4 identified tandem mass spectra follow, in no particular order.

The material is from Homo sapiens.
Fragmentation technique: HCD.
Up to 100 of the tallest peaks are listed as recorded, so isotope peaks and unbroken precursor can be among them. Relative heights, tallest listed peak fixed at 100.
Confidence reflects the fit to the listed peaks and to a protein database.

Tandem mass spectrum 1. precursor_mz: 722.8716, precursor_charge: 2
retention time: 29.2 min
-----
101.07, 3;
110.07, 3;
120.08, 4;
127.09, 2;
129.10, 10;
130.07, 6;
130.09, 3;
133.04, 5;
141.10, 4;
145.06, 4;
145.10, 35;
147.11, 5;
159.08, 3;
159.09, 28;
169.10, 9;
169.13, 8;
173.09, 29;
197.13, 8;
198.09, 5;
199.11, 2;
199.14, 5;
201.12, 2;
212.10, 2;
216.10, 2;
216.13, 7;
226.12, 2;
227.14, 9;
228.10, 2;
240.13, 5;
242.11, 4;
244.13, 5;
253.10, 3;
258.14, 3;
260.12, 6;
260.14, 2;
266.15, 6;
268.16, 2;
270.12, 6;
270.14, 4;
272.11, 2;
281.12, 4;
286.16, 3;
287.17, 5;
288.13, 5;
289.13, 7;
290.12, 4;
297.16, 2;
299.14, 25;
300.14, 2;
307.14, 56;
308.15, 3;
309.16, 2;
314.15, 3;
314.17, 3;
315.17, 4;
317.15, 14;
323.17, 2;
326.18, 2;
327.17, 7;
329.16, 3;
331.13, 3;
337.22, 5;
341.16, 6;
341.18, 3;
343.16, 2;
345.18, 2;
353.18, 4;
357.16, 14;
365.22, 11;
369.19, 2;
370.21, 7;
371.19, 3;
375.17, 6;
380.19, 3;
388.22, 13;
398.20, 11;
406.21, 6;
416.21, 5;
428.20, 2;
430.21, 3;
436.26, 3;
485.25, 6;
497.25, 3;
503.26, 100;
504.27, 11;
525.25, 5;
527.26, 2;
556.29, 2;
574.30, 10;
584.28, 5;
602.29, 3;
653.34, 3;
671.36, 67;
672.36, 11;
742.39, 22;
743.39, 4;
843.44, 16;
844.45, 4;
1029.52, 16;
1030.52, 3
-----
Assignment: TASGVWTAPAPVC(cam)K
Chance of being right: 0.99
Organism: Homo sapiens | Measured neutral mass: 1443.729 Da
Peak identities:
y1	147.11
y2	307.14
y3	406.21
y4	503.26
y5	574.30
y6	671.36
y7	742.39
y8	843.44
y9	1029.52
b2	173.09
b3	260.12
b4	317.15
b5	416.21
b6	602.29
y1-H2O	129.10
y1-NH3	130.09
y2-H2O	289.13
y2-NH3	290.12
y4-H2O	485.25
y10-NH3++	556.29
b3-H2O	242.11
b4-H2O	299.14
b5-H2O	398.20
b6-H2O	584.28
a2	145.10
a5	388.22
int(AP-CO)	141.10
int(SG)	145.06
int(AS)	159.08
int(AP)	169.10
int(PV-CO)	169.13
int(PV)	197.13
int(ASG-H2O)	198.09
int(ASG)	216.10
int(SGV-H2O)	226.12
int(APA)	240.13
int(SGV)	244.13
int(WT-CO)	260.14
int(PAP)	266.15
int(APV)	268.16
int(WT-H2O)	270.12
int(TAP)	270.14
int(VW)	286.16
int(WT)	288.13
int(ASGV)	315.17
int(TAPA)	341.18
int(PVC(cam))	357.16
int(PAPV)	365.22
int(APVC(cam))	428.20
int(SGVW)	430.21
int(PAPVC(cam))	525.25
imm. C(cam)	133.04
imm. W	159.09
b4-H2O isotope	300.14
y2 isotope	308.15
y4 isotope	504.27
y6 isotope	672.36
y7 isotope	743.39
y8 isotope	844.45
y9 isotope	1030.52

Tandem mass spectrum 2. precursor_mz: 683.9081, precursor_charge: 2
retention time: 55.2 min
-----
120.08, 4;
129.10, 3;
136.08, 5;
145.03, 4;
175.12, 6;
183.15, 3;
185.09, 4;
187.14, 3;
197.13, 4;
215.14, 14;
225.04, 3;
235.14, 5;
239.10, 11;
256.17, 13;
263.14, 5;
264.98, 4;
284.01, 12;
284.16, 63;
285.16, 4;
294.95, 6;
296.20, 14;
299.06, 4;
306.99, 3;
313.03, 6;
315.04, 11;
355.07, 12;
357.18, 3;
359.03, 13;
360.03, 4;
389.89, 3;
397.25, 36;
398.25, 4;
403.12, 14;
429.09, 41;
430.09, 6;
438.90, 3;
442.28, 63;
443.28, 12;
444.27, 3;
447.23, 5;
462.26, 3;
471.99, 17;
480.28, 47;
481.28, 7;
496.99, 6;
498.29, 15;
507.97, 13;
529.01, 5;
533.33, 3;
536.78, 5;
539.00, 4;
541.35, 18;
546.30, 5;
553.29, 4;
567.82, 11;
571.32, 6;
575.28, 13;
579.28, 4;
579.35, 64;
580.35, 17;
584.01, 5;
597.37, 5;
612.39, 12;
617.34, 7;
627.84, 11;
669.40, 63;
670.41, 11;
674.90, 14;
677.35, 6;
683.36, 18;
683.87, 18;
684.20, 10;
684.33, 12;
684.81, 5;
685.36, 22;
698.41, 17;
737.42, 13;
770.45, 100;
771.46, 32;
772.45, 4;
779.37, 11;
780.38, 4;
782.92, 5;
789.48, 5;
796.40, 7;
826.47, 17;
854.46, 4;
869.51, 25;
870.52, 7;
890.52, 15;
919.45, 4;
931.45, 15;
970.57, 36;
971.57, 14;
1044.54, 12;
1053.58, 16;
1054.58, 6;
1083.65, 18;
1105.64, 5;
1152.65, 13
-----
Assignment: (ac)-AAVLTVTGAVPVAR
Chance of being right: 0.99
Measured neutral mass: 1365.802 Da
Peak identities:
y1	175.12
y4	442.28
y5	541.35
y6	612.39
y7	669.40
y8	770.45
y9	869.51
y10	970.57
y11	1083.65
b2	185.09
b3	284.16
b4	397.25
b5	498.29
b6	597.37
b7	698.41
b9	826.47
y11-H2O++	533.33
b5-H2O	480.28
b6-H2O	579.35
b8-H2O	737.42
a3	256.17
a7	670.41
precursor-H2O++	674.90
int(LT-CO)	187.14
int(VP)	197.13
int(LT)	215.14
int(VPV)	296.20
b3 isotope	285.16
b4 isotope	398.25
y4 isotope	443.28
b5-H2O isotope	481.28
b6-H2O isotope	580.35
y8 isotope	771.46
y9 isotope	870.52
y10 isotope	971.57

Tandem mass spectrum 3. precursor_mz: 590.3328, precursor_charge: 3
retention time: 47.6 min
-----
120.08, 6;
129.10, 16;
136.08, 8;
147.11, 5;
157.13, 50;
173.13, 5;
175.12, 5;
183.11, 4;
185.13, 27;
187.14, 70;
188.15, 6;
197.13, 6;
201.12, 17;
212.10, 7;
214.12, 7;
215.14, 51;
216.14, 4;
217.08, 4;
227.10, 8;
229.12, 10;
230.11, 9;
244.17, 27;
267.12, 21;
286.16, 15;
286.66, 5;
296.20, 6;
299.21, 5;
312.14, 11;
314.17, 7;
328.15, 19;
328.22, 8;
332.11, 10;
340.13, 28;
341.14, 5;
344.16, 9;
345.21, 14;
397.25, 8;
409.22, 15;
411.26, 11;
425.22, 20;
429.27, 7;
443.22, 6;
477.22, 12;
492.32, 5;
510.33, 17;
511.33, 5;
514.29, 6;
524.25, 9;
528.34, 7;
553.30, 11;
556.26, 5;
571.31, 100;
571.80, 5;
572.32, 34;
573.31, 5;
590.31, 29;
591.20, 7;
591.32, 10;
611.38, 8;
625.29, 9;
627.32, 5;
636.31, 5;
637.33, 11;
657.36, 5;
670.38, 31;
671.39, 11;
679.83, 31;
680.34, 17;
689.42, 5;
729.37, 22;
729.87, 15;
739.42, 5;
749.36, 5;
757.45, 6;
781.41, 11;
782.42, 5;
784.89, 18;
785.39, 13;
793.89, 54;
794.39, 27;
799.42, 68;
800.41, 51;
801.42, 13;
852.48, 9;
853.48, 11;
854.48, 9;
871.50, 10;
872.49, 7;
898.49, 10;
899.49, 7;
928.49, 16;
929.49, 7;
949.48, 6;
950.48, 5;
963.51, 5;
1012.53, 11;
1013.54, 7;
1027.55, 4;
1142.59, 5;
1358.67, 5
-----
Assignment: TLLTVTQNVEVPETPK
Chance of being right: 0.99
Organism: Homo sapiens | Measured neutral mass: 1767.977 Da
Peak identities:
y1	147.11
y2	244.17
y3	345.21
y5	571.31
y5++	286.16
y6	670.38
y7	799.42
y8	898.49
y9	1012.53
b2	215.14
b3	328.22
b4	429.27
b5	528.34
b7	757.45
b8	871.50
y1-H2O	129.10
y4-NH3++	229.12
y5-H2O	553.30
y7-H2O	781.41
b2-H2O	197.13
b4-H2O	411.26
b5-H2O	510.33
b6-H2O	611.38
b8-H2O	853.48
a2	187.14
int(TV-CO)	173.13
int(TV-H2O)	183.11
int(TV)	201.12
int(TQ-H2O)	212.10
int(NV)	214.12
int(PE)	227.10
int(TQ)	230.11
int(PET)	328.15
int(TQN)	344.16
int(VTQN)	443.22
a2 isotope	188.15
b2 isotope	216.14
y5++ isotope	286.66
b5-H2O isotope	511.33
y5 isotope	572.32
y6 isotope	671.39
b8 isotope	872.49
y8 isotope	899.49
y9 isotope	1013.54

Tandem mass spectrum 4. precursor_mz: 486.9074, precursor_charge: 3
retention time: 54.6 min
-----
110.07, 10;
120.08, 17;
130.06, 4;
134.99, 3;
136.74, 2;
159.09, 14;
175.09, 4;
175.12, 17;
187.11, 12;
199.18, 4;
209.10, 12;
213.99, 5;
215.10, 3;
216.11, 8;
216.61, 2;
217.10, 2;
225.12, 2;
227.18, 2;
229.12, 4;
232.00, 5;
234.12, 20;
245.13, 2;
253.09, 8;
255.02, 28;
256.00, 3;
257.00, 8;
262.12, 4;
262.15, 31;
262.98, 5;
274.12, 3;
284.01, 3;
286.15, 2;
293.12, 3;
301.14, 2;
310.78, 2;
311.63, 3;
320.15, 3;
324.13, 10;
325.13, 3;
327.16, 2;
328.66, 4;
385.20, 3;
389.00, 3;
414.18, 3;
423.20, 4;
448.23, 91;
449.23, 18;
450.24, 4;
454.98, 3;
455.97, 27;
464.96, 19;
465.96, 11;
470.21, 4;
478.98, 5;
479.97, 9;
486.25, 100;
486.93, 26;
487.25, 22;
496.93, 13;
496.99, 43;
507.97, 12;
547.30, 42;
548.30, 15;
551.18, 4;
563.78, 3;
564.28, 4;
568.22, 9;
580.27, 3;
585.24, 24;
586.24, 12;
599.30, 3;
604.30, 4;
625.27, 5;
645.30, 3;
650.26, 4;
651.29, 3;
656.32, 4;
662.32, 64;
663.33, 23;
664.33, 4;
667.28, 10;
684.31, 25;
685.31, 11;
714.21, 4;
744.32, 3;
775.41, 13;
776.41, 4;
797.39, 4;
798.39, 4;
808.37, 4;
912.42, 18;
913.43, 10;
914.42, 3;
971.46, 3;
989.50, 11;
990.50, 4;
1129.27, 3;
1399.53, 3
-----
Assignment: NFAHDVLDVWSR
Chance of being right: 0.99
Organism: Homo sapiens | Measured neutral mass: 1457.700 Da
Peak identities:
y1	175.12
y2	262.15
y3	448.23
y4	547.30
y5	662.32
y6	775.41
y8	989.50
y9++	563.78
y10++	599.30
b2	262.12
b4	470.21
b5	585.24
b5++	293.12
b6	684.31
b7	797.39
b8	912.42
y2-NH3	245.13
y3-NH3++	216.11
y5-NH3	645.30
b5-NH3	568.22
b6-NH3	667.28
a2	234.12
int(DV-CO)	187.11
int(AH)	209.10
int(DV)	215.10
int(LD)	229.12
int(HD)	253.09
int(WS)	274.12
int(VW)	286.15
int(AHD)	324.13
int(AHDV)	423.20
imm. H	110.07
imm. F	120.08
imm. W	159.09
y3-NH3++ isotope	216.61
int(AHD) isotope	325.13
y3 isotope	449.23
y3 2nd isotope	450.24
y4 isotope	548.30
y9++ isotope	564.28
y5 isotope	663.33
y5 2nd isotope	664.33
b6 isotope	685.31
y6 isotope	776.41
b7 isotope	798.39
b8 isotope	913.43
y8 isotope	990.50